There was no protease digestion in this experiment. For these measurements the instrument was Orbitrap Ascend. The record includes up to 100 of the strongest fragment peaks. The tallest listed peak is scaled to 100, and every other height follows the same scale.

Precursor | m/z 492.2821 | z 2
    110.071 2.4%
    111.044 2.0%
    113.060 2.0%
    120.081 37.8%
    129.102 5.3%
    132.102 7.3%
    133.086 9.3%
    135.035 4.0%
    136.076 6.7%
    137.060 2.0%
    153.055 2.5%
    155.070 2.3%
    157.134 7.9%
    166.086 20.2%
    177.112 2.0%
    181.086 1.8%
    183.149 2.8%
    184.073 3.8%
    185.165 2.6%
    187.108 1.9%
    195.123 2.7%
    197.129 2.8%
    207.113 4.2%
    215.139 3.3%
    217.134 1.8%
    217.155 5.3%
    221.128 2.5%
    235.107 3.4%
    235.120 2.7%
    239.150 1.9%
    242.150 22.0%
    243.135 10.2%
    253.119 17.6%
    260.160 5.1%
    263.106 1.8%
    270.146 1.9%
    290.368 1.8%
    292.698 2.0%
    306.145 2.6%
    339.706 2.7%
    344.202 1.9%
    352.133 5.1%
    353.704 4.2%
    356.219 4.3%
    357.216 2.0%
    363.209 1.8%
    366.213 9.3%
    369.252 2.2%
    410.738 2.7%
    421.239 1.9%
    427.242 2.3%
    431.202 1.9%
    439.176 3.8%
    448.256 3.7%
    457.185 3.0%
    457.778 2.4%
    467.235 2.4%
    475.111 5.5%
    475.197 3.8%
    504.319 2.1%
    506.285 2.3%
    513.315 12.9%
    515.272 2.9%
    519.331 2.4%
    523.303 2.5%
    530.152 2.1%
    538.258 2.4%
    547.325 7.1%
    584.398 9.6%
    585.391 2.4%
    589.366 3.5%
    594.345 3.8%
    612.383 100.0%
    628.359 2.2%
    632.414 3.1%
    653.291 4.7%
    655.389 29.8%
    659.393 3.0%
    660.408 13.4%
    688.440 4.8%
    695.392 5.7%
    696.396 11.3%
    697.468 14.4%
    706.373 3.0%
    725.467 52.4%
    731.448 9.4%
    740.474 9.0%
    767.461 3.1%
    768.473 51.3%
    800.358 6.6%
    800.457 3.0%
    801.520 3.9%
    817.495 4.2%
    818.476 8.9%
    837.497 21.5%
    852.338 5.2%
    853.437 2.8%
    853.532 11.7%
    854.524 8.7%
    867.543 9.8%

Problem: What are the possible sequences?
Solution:
#1 KYGVVIASF (prob. 99%)

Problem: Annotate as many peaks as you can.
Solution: imm. F 120.081, imm. Y 136.076, y1 166.086, y2-H2O 235.107, y2 253.119, y3-H2O 306.145, b4 448.256, a5 519.331, b5 547.325, a6 632.414, b6 660.408, b7 731.448, b8 818.476

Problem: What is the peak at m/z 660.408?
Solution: Assignment for m/z 660.408: b6, i.e. the first 6 residues (KYGVVI), charge 1+.

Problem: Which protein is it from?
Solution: Dedicator of cytokinesis protein 4 (DOCK4, Q8N1I0), residues 9 to 17.